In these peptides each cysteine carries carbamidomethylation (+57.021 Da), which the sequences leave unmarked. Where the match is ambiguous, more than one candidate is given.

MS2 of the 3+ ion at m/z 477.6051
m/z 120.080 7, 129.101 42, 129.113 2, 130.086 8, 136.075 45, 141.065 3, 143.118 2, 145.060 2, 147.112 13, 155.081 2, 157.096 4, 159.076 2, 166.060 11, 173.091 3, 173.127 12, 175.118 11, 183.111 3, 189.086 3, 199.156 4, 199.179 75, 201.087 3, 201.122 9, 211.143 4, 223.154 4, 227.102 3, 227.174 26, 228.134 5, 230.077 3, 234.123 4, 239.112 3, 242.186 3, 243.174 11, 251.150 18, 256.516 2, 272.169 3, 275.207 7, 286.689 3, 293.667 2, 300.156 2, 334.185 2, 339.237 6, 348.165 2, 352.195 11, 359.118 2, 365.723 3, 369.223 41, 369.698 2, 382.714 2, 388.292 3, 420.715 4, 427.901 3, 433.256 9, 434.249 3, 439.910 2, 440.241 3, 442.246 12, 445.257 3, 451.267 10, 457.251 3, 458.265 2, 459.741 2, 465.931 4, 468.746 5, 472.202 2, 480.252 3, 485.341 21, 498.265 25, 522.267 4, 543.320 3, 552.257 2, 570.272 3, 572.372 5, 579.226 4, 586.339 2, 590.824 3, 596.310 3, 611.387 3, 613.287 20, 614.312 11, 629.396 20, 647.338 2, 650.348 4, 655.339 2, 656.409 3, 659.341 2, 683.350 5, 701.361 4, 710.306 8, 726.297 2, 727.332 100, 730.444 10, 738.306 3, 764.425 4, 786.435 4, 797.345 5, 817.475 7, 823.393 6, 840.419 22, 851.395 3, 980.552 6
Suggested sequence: IHTVYSTGSPLKK - very high
PTMs: none; Molecular formula: C65H107N17O19; Mass error: +0.4 ppm
Ion assignments:
- y1, 147.112
- y2, 275.207
- y3, 388.292
- y4, 485.341
- y4^2+, 243.174
- y5, 572.372
- y5^2+, 286.689
- y6, 629.396
- y7, 730.444
- y7^2+, 365.723
- y8, 817.475
- y9, 980.552
- y11^2+, 590.824
- y12^3+, 439.910
- b2, 251.150
- b3, 352.195
- b4, 451.267
- b6, 701.361
- b10^2+, 522.267
- y1-H2O, 129.101
- y1-NH3, 130.086
- y6-H2O, 611.387
- y12-H2O^2+, 650.348
- b3-H2O, 334.185
- b4-H2O, 433.256
- b5-H2O, 596.310
- b6-H2O, 683.350
- a2, 223.154
- PLK internal, 339.237
- immonium Y, 136.075
- y12^3+ 13C, 440.241

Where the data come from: Biological source: Caenorhabditis elegans. Experimental condition: material: embryos; treatment: heat stress (26 °C); extract: GFP-Trap immunoprecipitation. Digestion enzyme: trypsin. Acquired on Orbitrap Exploris 480 with HCD.